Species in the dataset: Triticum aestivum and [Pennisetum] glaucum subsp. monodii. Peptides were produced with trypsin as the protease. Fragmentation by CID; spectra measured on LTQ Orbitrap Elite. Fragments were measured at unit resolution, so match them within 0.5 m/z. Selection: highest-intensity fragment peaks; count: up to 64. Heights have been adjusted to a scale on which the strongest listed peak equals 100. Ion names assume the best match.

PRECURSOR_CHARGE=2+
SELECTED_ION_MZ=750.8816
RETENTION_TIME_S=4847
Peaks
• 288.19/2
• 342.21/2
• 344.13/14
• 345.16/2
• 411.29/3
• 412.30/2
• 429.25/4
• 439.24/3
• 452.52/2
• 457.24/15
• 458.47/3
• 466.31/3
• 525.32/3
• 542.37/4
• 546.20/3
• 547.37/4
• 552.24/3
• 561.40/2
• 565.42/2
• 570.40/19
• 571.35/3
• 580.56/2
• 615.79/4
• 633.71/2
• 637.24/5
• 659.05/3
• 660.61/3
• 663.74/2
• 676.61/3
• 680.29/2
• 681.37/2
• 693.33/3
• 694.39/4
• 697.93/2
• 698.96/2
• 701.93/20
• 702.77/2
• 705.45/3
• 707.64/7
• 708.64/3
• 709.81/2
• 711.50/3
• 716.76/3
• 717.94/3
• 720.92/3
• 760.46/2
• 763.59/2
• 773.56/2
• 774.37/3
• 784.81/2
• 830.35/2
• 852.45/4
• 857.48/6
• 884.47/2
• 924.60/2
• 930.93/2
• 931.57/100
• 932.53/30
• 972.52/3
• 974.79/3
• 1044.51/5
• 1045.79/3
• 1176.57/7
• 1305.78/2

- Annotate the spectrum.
  931.57 is y9, 932.53 is y9 isotope, 570.40 is b5, 457.24 is b4, 344.13 is b3, 1044.51 is y10, 542.37 is a5, 694.39 is y13²⁺, 466.31 is y9²⁺, 571.35 is b5 isotope, 552.24 is b5-H2O, 439.24 is b4-H2O, 561.40 is y5

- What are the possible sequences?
    IDDLLPASDDAISR - 99%

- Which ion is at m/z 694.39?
  That peak, m/z 694.39, is y13²⁺: the last 13 residues (DDLLPASDDAISR), charge 2+.

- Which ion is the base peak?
  Peak m/z 931.57 -> y9: the last 9 residues (PASDDAISR), charge 1+.